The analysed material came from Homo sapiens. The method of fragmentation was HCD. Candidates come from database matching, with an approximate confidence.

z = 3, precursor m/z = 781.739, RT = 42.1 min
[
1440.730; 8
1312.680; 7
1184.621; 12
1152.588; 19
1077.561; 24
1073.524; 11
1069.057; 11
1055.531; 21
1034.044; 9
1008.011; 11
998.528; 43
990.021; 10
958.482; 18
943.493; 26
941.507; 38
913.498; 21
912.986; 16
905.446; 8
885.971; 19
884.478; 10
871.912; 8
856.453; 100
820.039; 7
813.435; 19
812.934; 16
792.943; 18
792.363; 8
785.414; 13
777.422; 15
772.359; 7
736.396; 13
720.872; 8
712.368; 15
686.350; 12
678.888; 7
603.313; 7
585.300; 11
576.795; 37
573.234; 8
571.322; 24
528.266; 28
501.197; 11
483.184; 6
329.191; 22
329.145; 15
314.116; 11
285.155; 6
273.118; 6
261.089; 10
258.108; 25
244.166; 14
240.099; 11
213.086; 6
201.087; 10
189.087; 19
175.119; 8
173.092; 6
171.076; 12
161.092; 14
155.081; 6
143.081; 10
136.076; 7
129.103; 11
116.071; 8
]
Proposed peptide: STSANGISAIQQGDKNKKFVYS [low, 60%]; alternatively none of these [low, 40%]
Peak identities: 813.435 is y14++, 913.498 is y16++, 189.087 is b2, 712.368 is y12-H2O++, 990.021 is y18-H2O++, 1069.057 is y20-H2O++, 171.076 is b2-H2O, 258.108 is b3-H2O, 329.145 is b4-H2O, 501.197 is b6-NH3, 772.359 is b9-NH3, 1440.730 is b15-H2O, 161.092 is a2, 136.076 is imm Y